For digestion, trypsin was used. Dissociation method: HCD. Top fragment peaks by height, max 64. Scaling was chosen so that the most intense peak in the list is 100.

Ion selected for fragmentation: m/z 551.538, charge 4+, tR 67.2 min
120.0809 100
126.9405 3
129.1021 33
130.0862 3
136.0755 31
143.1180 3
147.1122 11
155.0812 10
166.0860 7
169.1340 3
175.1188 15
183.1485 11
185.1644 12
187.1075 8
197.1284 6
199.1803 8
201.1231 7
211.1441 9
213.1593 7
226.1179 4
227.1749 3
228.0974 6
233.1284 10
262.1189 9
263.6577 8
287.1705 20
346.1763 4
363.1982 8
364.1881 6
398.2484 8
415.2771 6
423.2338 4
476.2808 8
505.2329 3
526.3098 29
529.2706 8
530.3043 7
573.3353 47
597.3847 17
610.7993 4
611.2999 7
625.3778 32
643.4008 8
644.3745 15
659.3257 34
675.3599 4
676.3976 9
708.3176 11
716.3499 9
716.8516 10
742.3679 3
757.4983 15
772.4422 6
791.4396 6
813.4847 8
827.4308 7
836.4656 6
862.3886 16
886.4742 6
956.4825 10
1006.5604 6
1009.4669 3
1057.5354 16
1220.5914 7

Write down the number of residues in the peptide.
A total of 17 residues.

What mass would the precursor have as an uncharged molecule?
Evaluating 4 × (m/z − 1.00728) gives 2202.123 Da.

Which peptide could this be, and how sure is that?
RQLQVFNPYTEFKEFTR
Probability correct: 99%

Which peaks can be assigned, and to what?
immonium F	120.08
immonium Y	136.08
y1	175.12
internal-FN	262.12
b4++	263.66
b3	398.25
y3	423.23
b4	526.31
y8++	529.27
a5	597.38
y9++	610.80
b5	625.38
y10++	659.33
y11++	716.35
y11++ isotope	716.85
b6	772.44
y6	827.43
b7	886.47
y7	956.48
y8	1057.54
y9	1220.59

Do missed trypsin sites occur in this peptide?
Yes; the enzyme missed 2, after R1 and K13.

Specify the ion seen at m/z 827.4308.
For m/z 827.4308, the assignment is y6: the last 6 residues (FKEFTR), charge 1+.

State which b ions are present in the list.
b3, b4, b5, b6 and b7.